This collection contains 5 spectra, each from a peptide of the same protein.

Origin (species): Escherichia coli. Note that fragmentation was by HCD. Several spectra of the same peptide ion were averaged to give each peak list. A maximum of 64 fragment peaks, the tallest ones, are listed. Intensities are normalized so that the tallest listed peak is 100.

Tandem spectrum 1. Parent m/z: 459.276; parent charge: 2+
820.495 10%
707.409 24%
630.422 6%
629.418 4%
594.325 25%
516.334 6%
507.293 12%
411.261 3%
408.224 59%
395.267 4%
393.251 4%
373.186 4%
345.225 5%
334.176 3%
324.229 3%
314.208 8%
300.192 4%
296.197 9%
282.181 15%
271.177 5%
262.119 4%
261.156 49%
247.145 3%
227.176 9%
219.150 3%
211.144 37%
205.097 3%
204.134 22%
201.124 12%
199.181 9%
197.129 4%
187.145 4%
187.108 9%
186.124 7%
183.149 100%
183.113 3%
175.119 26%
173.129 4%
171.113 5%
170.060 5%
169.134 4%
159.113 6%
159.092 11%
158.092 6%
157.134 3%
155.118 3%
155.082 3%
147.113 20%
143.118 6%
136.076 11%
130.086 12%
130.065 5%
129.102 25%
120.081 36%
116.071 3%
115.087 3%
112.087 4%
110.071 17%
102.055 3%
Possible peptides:
1) PLLSVFGGK (firm, 99%)
Ion assignments: 147.113 y1 | 204.134 y2 | 261.156 y3 | 408.224 y4 | 507.293 y5 | 594.325 y6 | 707.409 y7 | 820.495 y8 | 211.144 b2 | 324.229 b3 | 411.261 b4 | 129.102 y1-18 | 130.086 y1-17 | 186.124 y2-18 | 187.108 y2-17 | 393.251 b4-18 | 183.149 a2 | 173.129 int. LS-28 | 183.113 int. LS-18 | 199.181 int. LL-28 | 201.124 int. LS | 205.097 int. FG | 219.150 int. VF-28 | 227.176 int. LL | 247.145 int. VF | 262.119 int. FGG | 282.181 int. LSV-18 | 296.197 int. LLS-18 | 300.192 int. LSV | 314.208 int. LLS | 334.176 int. SVF | 120.081 imm F

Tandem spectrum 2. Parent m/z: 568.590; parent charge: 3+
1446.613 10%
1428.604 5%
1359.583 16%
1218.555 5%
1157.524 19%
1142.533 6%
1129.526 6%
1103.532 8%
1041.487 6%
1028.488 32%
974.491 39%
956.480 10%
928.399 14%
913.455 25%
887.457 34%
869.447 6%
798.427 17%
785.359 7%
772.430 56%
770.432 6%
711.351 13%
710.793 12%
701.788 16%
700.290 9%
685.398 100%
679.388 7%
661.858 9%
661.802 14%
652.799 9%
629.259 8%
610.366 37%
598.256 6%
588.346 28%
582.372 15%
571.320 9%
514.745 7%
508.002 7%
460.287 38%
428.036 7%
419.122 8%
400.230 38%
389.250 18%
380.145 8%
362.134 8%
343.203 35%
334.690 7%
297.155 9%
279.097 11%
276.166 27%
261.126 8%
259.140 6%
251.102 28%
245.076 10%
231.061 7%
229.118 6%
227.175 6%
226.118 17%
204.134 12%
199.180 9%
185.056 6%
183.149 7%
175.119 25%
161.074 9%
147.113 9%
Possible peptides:
1) PLC[Carbamidomethyl]DDESDSPQAITR (firm, 99%)
Ion assignments: 175.119 y1 | 276.166 y2 | 389.250 y3 | 460.287 y4 | 588.346 y5 | 685.398 y6 | 343.203 y6^2+ | 772.430 y7 | 887.457 y8 | 974.491 y9 | 1103.532 y10 | 1218.555 y11 | 1428.604 b13 | 259.140 y2-17 | 571.320 y5-17 | 334.690 y6-17^2+ | 869.447 y8-18 | 956.480 y9-18 | 183.149 a2 | 226.118 int. PQ | 231.061 int. DD | 245.076 int. DE | 297.155 int. PQA

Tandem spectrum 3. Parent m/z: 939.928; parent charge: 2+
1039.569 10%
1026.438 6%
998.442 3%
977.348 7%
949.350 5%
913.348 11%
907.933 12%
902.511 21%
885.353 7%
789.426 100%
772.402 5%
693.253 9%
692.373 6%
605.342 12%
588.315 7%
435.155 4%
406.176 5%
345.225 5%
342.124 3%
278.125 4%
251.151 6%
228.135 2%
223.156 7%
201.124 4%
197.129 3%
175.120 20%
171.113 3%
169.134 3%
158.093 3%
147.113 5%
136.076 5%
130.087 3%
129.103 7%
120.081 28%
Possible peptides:
1) Q[Gln->pyro-Glu]FFDDGM[Oxidation]HLPSPYGIR (firm, 99%)
Ion assignments: 175.120 y1 | 345.225 y3 | 605.342 y5 | 692.373 y6 | 789.426 y7 | 902.511 y8 | 1039.569 y9 | 406.176 b3 | 693.253 b6 | 977.348 b8 | 158.093 y1-17 | 588.315 y5-17 | 772.402 y7-17 | 913.348 b8-64 | 1026.438 b9-64 | 949.350 a8 | 907.933 parent-64^2+ | 171.113 int. GI | 223.156 int. HL-28 | 251.151 int. HL | 342.124 int. GM[Oxidation]H | 435.155 int. FDDG | 120.081 imm F | 136.076 imm Y

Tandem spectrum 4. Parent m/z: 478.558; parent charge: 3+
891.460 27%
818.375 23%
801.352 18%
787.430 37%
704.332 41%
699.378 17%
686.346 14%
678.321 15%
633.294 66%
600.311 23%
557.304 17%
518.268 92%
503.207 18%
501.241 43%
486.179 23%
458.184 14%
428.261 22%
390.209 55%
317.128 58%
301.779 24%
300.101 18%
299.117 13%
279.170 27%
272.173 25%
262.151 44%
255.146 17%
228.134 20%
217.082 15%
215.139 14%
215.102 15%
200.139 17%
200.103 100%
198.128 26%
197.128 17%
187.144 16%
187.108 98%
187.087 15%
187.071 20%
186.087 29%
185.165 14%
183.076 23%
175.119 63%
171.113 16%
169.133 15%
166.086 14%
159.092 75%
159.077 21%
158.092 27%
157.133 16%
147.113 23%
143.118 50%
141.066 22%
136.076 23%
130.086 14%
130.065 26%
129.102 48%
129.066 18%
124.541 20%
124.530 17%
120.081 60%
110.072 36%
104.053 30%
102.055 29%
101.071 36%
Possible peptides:
1) QGMWLNADQQSR (firm, 99%)
Ion assignments: 175.119 y1 | 262.151 y2 | 390.209 y3 | 518.268 y4 | 633.294 y5 | 704.332 y6 | 818.375 y7 | 186.087 b2 | 317.128 b3 | 503.207 b4 | 501.241 y4-17 | 299.117 b3-18 | 300.101 b3-17 | 486.179 b4-17 | 101.071 a1 | 158.092 a2 | 159.077 int. AD-28 | 187.071 int. AD | 200.139 int. LN-28 | 228.134 int. LN | 104.053 imm M | 159.092 imm W

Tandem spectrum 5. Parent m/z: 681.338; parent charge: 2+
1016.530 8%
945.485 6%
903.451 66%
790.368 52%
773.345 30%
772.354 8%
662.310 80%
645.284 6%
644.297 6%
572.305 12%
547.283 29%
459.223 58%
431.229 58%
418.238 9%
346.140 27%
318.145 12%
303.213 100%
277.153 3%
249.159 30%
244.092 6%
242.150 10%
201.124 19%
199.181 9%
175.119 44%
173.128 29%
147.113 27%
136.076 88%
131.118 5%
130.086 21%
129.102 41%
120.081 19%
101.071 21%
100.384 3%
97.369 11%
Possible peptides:
1) Q[Gln->pyro-Glu]AYILQN[Deamidated]EDKR (firm, 99%)
Ion assignments: 175.119 y1 | 303.213 y2 | 418.238 y3 | 547.283 y4 | 662.310 y5 | 790.368 y6 | 903.451 y7 | 1016.530 y8 | 346.140 b3 | 459.223 b4 | 572.305 b5 | 644.297 y5-18 | 645.284 y5-17 | 772.354 y6-18 | 773.345 y6-17 | 318.145 a3 | 431.229 a4 | 242.150 int. LQ | 244.092 int. QN[Deamidated] | 249.159 int. YI-28 | 277.153 int. YI | 101.071 imm Q | 136.076 imm Y

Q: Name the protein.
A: Aerobic glycerol-3-phosphate dehydrogenase (glpD, P13035).

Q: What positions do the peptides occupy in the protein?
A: QFFDDGMHLPSPYGIR (212-227), QAYILQNEDKR (244-254), PLCDDESDSPQAITR (318-332), PLLSVFGGK (346-354), QGMWLNADQQSR (473-484).

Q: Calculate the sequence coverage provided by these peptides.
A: Out of 501 residues, 63; that is 13%.